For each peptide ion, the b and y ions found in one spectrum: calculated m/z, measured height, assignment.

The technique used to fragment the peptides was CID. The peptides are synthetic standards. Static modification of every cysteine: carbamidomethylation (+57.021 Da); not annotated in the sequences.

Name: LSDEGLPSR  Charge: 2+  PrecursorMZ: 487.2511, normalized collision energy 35
175.119 / 1 y1
201.123 / 12 b2
236.648 / 1 y4^2
262.151 / 2 y2
316.150 / 5 b3
359.204 / 100 y3
387.193 / 4 y7^2
430.709 / 2 y8^2
445.193 / 18 b4
472.288 / 11 y4
502.214 / 6 b5
529.309 / 45 y5
615.298 / 40 b6
658.352 / 15 y6
712.351 / 1 b7
773.379 / 49 y7
799.383 / 1 b8
860.411 / 13 y8

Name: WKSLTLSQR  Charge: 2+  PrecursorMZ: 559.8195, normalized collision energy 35
175.119 / 1 y1
252.150 / 1 y4^2
258.152 / 1 b4^2
303.178 / 1 y2
308.676 / 1 b5^2
315.182 / 14 b2
359.216 / 1 y6^2
390.210 / 6 y3
402.214 / 4 b3
408.734 / 1 b7^2
466.780 / 6 y8^2
472.764 / 1 b8^2
503.294 / 7 y4
515.298 / 4 b4
604.341 / 14 y5
616.345 / 2 b5
717.425 / 15 y6
729.429 / 2 b6
804.457 / 100 y7
816.461 / 1 b7
932.552 / 2 y8
944.520 / 2 b8

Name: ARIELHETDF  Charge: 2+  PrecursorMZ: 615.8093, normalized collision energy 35
228.146 / 1 b2
281.113 / 3 y2
292.182 / 1 b5^2
341.230 / 2 b3
360.711 / 10 b6^2
381.177 / 2 y6^2
382.161 / 4 y3
425.233 / 20 b7^2
470.272 / 12 b4
475.756 / 26 b8^2
502.240 / 6 y8^2
511.203 / 7 y4
533.270 / 100 b9^2
580.291 / 13 y9^2
583.356 / 31 b5
648.262 / 11 y5
720.415 / 16 b6
761.346 / 3 y6
849.458 / 12 b7
890.389 / 2 y7
950.505 / 2 b8
1003.473 / 2 y8
1065.532 / 4 b9

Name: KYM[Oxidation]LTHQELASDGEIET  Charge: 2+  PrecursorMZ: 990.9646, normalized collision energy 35
292.166 / 1 b2
362.192 / 1 y3
439.201 / 1 b3
491.235 / 1 y4
524.250 / 1 b8^2
548.256 / 2 y5
552.285 / 2 b4
580.792 / 1 b9^2
616.311 / 2 b10^2
653.333 / 2 b5
659.827 / 2 b11^2
663.283 / 1 y6
664.802 / 1 y12^2
715.326 / 1 y13^2
717.340 / 8 b12^2
745.851 / 3 b13^2
750.315 / 6 y7
790.392 / 6 b6
810.372 / 43 b14^2
821.352 / 5 y8
845.385 / 1 y15^2
866.914 / 64 b15^2
918.450 / 7 b7
926.917 / 4 y16^2
931.435 / 100 b16^2
934.436 / 4 y9
1047.493 / 8 b8
1063.479 / 1 y10
1160.577 / 14 b9
1191.538 / 3 y11
1231.614 / 20 b10
1318.646 / 7 b11
1328.596 / 4 y12
1429.644 / 2 y13
1433.673 / 16 b12
1490.694 / 1 b13
1542.728 / 1 y14
1619.737 / 4 b14
1689.764 / 1 y15
1732.821 / 1 b15
1852.827 / 1 y16